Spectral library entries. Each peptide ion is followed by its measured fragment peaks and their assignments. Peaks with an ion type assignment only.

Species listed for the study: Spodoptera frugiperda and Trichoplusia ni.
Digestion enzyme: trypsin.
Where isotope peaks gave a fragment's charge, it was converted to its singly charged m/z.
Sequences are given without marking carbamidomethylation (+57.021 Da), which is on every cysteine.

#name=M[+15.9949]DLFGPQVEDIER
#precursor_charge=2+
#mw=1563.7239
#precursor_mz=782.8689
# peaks
1042.51 : 100 "y9"
1189.59 : 70 "y10"
376.15 : 49 "b3"
985.50 : 38 "y8"
263.07 : 36 "b2"
661.32 : 7 "y5"
175.12 : 6 "y1"
243.14 : 6 "internal IE"
312.16 : 5 "b3-CH4SO"
215.14 : 5 "internal IE-CO"
120.08 : 3 "imm. F"
Certainty: 0.99

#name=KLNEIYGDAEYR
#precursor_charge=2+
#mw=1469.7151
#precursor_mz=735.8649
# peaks
1470.72 : 100 "precursor"
873.38 : 90 "y7"
1229.54 : 73 "y10"
986.46 : 41 "y8"
1342.62 : 28 "y11"
538.26 : 26 "y4"
710.31 : 25 "y6"
338.18 : 19 "y2"
1115.50 : 17 "y9"
727.35 : 7 "precursor-NH3++"
357.18 : 6 "internal LNE"
Certainty: 0.99

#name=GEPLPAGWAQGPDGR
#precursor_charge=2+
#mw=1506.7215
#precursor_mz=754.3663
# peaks
1111.53 : 100 "y11"
943.44 : 22 "y9"
1046.52 : 22 "b11-H2O"
700.34 : 13 "y7"
284.13 : 12 "b3"
556.26 : 8 "y11++"
175.12 : 7 "y1"
661.34 : 7 "y13++"
226.12 : 6 "internal PAG"
501.24 : 6 "y5"
1014.48 : 5 "y10"
483.23 : 5 "y5-H2O"
186.09 : 3 "internal QG"
Certainty: 0.99